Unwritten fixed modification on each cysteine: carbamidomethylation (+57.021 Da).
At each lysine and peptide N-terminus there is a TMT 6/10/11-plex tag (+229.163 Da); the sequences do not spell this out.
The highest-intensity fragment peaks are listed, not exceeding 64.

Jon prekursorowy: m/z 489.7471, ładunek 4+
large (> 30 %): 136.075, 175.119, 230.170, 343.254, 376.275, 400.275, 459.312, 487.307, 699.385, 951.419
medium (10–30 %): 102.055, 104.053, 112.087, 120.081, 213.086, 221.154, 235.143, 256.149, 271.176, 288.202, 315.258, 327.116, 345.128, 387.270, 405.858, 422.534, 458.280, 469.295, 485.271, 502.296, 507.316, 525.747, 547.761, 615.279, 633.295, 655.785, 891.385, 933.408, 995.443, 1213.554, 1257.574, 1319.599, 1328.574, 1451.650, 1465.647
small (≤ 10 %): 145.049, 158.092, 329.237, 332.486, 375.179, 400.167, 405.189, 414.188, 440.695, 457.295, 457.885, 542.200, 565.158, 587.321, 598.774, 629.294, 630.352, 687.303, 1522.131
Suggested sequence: LGSPDYVPTEQDVLR with a potassium ion in place of a proton (+37.956 Da) (unlocalised), 90%
Source protein: Uncharacterized protein (NEMVEDRAFT_v1g177378, A7RG04); Location: 162-176; Taxon: Nematostella vectensis
Peak annotations:
m/z 112.087: immonium R-NH3
m/z 136.075: immonium Y
m/z 158.092: y(1)-NH3
m/z 175.119: y(1)
m/z 213.086: int. PD
m/z 230.170: tag ion
m/z 271.176: y(2)-NH3
m/z 288.202: y(2)
m/z 315.258: a(1)
m/z 343.254: b(1)
m/z 387.270: y(3)
m/z 400.275: b(2)
m/z 440.695: y(7)-H2O(2+)
m/z 459.312: a(3)
m/z 469.295: b(3)-H2O
m/z 485.271: y(4)-NH3
m/z 487.307: b(3)
m/z 502.296: y(4)
m/z 547.761: y(9)(2+)
m/z 629.294: y(10)(2+)
m/z 630.352: y(5)
m/z 699.385: b(5)
m/z 995.443: y(8)
m/z 1257.574: y(10)
m/z 1451.650: y(12)-H2O

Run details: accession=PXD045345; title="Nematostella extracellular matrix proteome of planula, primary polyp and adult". Source species: Nematostella vectensis. Experimental condition: material: decellularized mesoglea (extracellular matrix). Protease used: trypsin. Note that the instrument was Q Exactive.